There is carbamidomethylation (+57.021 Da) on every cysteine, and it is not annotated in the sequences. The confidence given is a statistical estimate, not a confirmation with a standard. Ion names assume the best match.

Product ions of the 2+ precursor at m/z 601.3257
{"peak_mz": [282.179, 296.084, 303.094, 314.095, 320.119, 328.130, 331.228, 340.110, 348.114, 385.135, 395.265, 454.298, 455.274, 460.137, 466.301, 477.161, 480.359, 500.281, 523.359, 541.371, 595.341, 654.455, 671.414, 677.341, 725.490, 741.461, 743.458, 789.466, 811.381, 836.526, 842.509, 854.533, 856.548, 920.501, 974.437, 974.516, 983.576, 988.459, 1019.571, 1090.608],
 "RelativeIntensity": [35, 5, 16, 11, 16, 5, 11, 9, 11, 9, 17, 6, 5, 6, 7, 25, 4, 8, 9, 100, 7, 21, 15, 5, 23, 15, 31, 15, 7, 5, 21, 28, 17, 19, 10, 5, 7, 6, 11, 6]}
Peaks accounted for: y5 (541.371); y6 (654.455); y7 (725.490); y8 (854.533); y9 (983.576); b3 (477.161); y8-18 (836.526); int. AIP (282.179); int. AIPL (395.265)
Proposed sequence: W(diox)EEAIPLALK (prob. 0.90)
Mods: dioxidation on W1
Molecular formula: C56H88N12O17
Monoisotopic mass: 1200.6390 Da
Mass error: -1.8 ppm
Matched intensity: 44%
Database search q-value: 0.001
Source protein: Leukotriene A-4 hydrolase (Lta4h, P24527)
Observed mass: 1200.637 Da

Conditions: Derived from Mus musculus. The sample: material: spleen macrophages; health: beta-thalassemia; genotype: Hbbth3/+ (heterozygous beta1/beta2 globin deletion). Enzymatic digestion was performed using trypsin. Data acquired on timsTOF Pro 2.